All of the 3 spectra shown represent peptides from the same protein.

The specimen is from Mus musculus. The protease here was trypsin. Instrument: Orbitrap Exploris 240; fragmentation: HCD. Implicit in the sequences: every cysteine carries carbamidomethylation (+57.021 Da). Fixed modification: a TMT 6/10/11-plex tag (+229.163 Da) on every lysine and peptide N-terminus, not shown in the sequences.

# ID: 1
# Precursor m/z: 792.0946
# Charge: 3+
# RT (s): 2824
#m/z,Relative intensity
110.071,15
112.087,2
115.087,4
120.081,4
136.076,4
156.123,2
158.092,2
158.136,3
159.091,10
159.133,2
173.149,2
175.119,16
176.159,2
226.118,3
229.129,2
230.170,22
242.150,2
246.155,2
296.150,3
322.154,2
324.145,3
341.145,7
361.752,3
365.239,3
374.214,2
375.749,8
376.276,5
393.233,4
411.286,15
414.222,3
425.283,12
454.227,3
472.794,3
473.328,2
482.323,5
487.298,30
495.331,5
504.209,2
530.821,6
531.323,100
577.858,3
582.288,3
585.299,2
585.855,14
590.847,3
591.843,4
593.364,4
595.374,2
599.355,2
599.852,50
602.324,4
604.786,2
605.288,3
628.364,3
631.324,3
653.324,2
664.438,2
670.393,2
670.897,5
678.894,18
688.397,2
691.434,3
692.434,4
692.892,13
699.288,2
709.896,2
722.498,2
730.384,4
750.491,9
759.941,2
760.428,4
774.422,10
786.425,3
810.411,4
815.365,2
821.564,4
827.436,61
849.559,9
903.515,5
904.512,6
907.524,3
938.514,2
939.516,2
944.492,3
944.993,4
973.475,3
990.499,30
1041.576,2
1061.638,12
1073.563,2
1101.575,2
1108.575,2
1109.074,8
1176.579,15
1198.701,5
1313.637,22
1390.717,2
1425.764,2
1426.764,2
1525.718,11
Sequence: YKVPDHWYPQDLQAR 0.99
Marked peaks: y1 +R at 175.12, y2 +A at 246.16, y3 +Q at 374.21, y4 +L at 487.30, y5 +D at 602.32, y6 +Q at 730.38, y7 +P at 827.44, y7 2+ at 414.22, y8 +Y at 990.50, y9 +W at 1176.58, y10 +H at 1313.64, y12 +PD at 1525.72, b1 +Y at 393.23, b2 +K at 750.49, b2 2+ at 375.75, b3 +V at 849.56, b3 2+ at 425.28, b5 +PD at 1061.64, b5 2+ at 531.32, b6 +H at 1198.70, b6 2+ at 599.85, b7 2+ +W at 692.89, b8 2+ +Y at 774.42, b11 2+ +PQD at 944.49, y1-NH3 at 158.09, y2-NH3 at 229.13, y5-NH3 at 585.30, y7-NH3 at 810.41, y8-NH3 at 973.48, b6-H2O 2+ at 590.85, a1 at 365.24, a2 at 722.50, a3 at 821.56, parent-NH3 3+ at 786.43, int PQ at 226.12, int LQ at 242.15, int HW-CO at 296.15, int HW at 324.15, int PQD at 341.15, int PQDL at 454.23, int YPQD at 504.21, int PQDLQ at 582.29, int PQDLQA at 653.32, int PDHWY at 699.29, imm(H) at 110.07, imm(R-NH3) at 112.09, imm(Y) at 136.08, imm(W) at 159.09, intact tag at 230.17, b11 2+ isotope at 944.99

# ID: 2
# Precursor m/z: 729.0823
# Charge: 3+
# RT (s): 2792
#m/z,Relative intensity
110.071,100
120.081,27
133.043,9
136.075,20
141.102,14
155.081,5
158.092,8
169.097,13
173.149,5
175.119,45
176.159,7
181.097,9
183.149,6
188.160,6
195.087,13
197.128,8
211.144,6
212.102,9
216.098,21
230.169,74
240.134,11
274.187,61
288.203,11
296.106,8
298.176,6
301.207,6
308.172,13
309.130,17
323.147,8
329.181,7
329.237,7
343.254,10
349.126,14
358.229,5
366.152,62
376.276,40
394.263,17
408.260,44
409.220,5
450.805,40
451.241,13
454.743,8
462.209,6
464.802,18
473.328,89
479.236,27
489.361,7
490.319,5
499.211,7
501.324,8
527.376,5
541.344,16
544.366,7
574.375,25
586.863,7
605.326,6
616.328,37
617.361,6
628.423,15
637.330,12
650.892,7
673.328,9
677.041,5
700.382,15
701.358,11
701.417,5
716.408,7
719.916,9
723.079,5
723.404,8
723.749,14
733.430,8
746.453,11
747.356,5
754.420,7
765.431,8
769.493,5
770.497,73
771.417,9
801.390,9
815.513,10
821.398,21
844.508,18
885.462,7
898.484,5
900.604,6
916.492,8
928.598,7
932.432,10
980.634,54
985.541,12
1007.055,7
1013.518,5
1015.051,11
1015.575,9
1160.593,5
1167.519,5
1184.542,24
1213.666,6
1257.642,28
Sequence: KNNIPFQMHTVELR 0.99
Marked peaks: y1 +R at 175.12, y2 +L at 288.20, y5 +TVE at 617.36, y6 +H at 754.42, y7 +M at 885.46, y8 +Q at 1013.52, y9 +F at 1160.59, y10 +P at 1257.64, b3 +KNN at 815.51, b3 2+ at 408.26, b4 +I at 928.60, b4 2+ at 464.80, b6 2+ +PF at 586.86, b7 2+ +Q at 650.89, b8 2+ +M at 716.41, y1-NH3 at 158.09, a4 at 900.60, parent-H2O 3+ at 723.08, parent-NH3 3+ at 723.40, imm(H) at 110.07, imm(F) at 120.08, intact tag at 230.17

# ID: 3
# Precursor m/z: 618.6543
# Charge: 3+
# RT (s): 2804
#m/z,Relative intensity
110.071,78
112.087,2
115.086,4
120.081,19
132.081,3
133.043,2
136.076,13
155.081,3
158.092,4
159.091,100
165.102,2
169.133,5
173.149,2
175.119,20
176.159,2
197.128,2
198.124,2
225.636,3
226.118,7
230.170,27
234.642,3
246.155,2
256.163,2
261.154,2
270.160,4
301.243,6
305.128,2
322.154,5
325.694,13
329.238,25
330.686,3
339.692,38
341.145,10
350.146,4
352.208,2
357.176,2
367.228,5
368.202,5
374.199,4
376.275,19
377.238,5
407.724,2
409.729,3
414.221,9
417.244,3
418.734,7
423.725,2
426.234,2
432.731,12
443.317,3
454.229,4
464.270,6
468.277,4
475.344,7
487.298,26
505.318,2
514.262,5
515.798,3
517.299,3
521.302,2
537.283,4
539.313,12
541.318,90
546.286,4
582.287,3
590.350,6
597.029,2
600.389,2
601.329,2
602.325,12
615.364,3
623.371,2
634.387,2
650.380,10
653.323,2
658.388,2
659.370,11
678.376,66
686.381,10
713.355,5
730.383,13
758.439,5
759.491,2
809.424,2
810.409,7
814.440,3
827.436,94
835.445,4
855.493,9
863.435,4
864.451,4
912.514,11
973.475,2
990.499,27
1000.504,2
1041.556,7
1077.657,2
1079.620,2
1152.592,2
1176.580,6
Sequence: VPDHWYPQDLQAR 0.99
Marked peaks: y1 +R at 175.12, y2 +A at 246.16, y4 +LQ at 487.30, y5 +D at 602.33, y6 +Q at 730.38, y7 +P at 827.44, y7 2+ at 414.22, y8 +Y at 990.50, y9 +W at 1176.58, b1 +V at 329.24, b3 +PD at 541.32, b4 +H at 678.38, b4 2+ at 339.69, b5 +W at 864.45, b5 2+ at 432.73, b6 2+ +Y at 514.26, y1-NH3 at 158.09, y6-NH3 at 713.36, y7-H2O at 809.42, y7-NH3 at 810.41, y8-NH3 at 973.48, b4-H2O 2+ at 330.69, b5-H2O 2+ at 423.73, a1 at 301.24, a4 at 650.38, int PQ-CO at 198.12, int PQ at 226.12, int PQD at 341.15, int PDH at 350.15, int QDL at 357.18, int PQDL at 454.23, int PQDLQ at 582.29, int PQDLQA at 653.32, imm(H) at 110.07, imm(R-NH3) at 112.09, imm(Y) at 136.08, imm(W) at 159.09, intact tag at 230.17

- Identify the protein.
  Glutathione S-transferase theta-1 (Gstt1, Q64471).

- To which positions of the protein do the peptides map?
  KNNIPFQMHTVELR (23-36), YKVPDHWYPQDLQAR (78-92), VPDHWYPQDLQAR (80-92).

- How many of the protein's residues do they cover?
  That is 29 of 240 residues, so 12%.